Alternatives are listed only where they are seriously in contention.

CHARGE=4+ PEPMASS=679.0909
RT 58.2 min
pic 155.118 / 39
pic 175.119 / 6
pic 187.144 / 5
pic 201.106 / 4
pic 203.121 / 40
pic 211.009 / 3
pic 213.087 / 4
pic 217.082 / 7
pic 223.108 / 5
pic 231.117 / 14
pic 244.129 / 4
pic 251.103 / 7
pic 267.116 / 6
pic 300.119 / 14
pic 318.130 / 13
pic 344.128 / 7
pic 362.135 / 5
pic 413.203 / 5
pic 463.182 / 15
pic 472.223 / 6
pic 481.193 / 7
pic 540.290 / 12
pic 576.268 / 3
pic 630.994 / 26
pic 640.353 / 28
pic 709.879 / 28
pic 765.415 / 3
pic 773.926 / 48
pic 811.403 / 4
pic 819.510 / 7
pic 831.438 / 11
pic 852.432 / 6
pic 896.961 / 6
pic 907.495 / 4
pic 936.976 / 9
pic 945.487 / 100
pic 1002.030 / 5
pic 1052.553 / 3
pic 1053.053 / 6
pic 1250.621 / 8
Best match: VMYSETIPMDKPIEARPDSHIQR, 99%
PTMs: none
Formula: C117H189N33O37S2
Theoretical neutral mass: 2712.3364 Da
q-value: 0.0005
Observed mass: 2712.334 Da
Annotated peaks: y16²⁺ 945.487, y13²⁺ 773.926, a2 203.121, y12²⁺ 709.879, y5 640.353, b2 231.117, PDS internal 300.119, SET internal 318.130, y9²⁺ 540.290, y14²⁺ 831.438, y16-NH3²⁺ 936.976, SE internal 217.082, PMD internal 344.128, YS internal 251.103, YSET internal 481.193, y15²⁺ 896.961, y1 175.119, y7 852.432, PMDK internal 472.223, y18²⁺ 13C 1053.053, y17²⁺ 1002.030, YS-CO internal 223.108, PD internal 213.087, DK internal 244.129, y18²⁺ 1052.553, y13-NH3²⁺ 765.415

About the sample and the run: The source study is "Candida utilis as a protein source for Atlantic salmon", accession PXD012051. Organism(s): Salmo salar. Sample conditions: material: blood plasma. Digestion was done with trypsin. Tandem mass spectra were obtained on Q Exactive.